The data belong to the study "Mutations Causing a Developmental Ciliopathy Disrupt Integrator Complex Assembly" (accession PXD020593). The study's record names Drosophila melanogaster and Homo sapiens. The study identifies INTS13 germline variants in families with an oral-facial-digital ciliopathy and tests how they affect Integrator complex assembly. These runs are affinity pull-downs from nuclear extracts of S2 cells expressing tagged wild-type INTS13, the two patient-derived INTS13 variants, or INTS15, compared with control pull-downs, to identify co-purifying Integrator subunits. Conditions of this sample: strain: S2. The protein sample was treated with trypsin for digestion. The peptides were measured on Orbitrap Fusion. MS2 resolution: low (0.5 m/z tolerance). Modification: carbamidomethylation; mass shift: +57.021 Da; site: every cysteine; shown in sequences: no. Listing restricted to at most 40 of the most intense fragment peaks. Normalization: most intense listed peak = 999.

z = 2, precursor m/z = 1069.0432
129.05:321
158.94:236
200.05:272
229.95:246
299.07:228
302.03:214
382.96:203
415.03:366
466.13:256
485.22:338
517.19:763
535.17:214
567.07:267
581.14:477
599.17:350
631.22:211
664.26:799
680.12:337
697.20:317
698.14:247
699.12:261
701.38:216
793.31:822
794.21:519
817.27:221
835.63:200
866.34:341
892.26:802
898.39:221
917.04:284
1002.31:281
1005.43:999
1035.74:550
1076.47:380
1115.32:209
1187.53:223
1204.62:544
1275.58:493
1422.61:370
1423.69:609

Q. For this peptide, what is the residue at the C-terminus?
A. The residue is lysine (K).

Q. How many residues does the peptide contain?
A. 20 residues.

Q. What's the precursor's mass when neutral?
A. Multiplying (m/z − 1.00728) by 2 gives a neutral mass of 2136.072 Da.

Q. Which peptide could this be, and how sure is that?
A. {"LGEDNSVFAQALVEFGEALK": "confident"}

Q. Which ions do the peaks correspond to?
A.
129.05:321 y1-H2O
158.94:236 n/a
200.05:272 n/a
229.95:246 n/a
299.07:228 n/a
302.03:214 n/a
382.96:203 n/a
415.03:366 b4
466.13:256 n/a
485.22:338 n/a
517.19:763 y5
535.17:214 n/a
567.07:267 n/a
581.14:477 n/a
599.17:350 b6-NH3
631.22:211 n/a
664.26:799 y6
680.12:337 n/a
697.20:317 b7-H2O
698.14:247 n/a
699.12:261 n/a
701.38:216 n/a
793.31:822 y7
794.21:519 y7 isotope
817.27:221 n/a
835.63:200 n/a
866.34:341 n/a
892.26:802 y8
898.39:221 n/a
917.04:284 n/a
1002.31:281 n/a
1005.43:999 y9
1035.74:550 n/a
1076.47:380 y10
1115.32:209 b11-NH3
1187.53:223 y11-NH3
1204.62:544 y11
1275.58:493 y12
1422.61:370 y13
1423.69:609 n/a